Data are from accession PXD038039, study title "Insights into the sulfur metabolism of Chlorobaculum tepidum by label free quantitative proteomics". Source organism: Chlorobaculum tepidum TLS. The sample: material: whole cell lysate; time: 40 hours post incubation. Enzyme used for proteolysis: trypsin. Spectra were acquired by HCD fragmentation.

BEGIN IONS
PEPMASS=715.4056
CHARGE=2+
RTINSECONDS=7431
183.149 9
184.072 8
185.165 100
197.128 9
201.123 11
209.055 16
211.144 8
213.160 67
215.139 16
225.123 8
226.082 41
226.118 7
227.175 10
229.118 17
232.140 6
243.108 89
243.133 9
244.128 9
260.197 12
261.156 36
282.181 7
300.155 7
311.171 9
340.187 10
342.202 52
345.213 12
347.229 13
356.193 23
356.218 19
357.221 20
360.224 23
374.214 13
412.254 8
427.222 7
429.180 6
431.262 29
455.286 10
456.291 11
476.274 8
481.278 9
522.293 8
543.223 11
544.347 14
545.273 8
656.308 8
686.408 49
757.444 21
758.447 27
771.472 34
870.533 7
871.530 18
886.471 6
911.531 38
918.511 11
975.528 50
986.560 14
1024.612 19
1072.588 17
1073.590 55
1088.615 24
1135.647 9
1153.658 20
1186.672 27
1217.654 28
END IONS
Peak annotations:
261.156 → y2
360.224 → y3
431.262 → y4
544.347 → y5
771.472 → y8
918.511 → y9
975.528 → y10
1088.615 → y11
1217.654 → y12
213.160 → b2
342.202 → b3
455.286 → b4
886.471 → b9
244.128 → y2-NH3
911.531 → y10-CH4SO
1024.612 → y11-CH4SO
1153.658 → y12-CH4SO
185.165 → a2
300.155 → ELG internal
Putative IDs:
1. IVELGM[Oxidation]GGLLAVNK (confidence 99%)
Molecular formula: C63H112N16O19S
Monoisotopic mass: 1428.8010 Da
Intensity explained: 44%
Cleavages seen: 9 of 13
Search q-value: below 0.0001
Protein match: Probable cytosol aminopeptidase (pepA, Q8KD74)
Location: 231-244
Protein's organism: Chlorobaculum tepidum
Neutral mass: 1428.797 Da
Order not shown by the fragments: I1-V2, G7-L9, N13-K14
Apparently also in the isolation window: NQISDIAPLESLK [z=2] - b2 243.108, y2 260.197, y3 347.229, b3 356.193, y4 476.274, y6 686.408, y7 757.444, y8 870.533, y10 1072.588